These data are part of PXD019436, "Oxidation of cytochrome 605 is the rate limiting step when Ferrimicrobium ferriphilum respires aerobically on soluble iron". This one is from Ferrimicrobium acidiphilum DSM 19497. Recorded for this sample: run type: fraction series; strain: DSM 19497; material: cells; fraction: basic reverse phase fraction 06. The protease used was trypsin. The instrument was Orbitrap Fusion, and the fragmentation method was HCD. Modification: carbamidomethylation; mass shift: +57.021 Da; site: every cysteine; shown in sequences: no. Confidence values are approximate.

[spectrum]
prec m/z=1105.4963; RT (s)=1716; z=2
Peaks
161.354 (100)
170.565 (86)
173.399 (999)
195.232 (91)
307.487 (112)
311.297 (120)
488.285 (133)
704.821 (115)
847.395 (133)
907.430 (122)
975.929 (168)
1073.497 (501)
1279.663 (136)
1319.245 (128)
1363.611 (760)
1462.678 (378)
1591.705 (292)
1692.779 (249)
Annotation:
488.285	y4
1363.611	y12
1462.678	y13
1591.705	y14
1692.779	y15
847.395	b8
1073.497	precursor-CH4SO++
Best hit: LM(+15.99)EGATEVSCSEFGHAIAER, probability 0.90
PTMs: oxidation on M2
Formula: C91H144N26O34S2
Theoretical neutral mass: 2208.9780 Da
Bonds covered: 5 of 19
Protein: Isocitrate dehydrogenase [NADP] (icd2, A0A0D8FUQ2)
Position in protein: 378-397
Precursor neutral mass: 2208.978 Da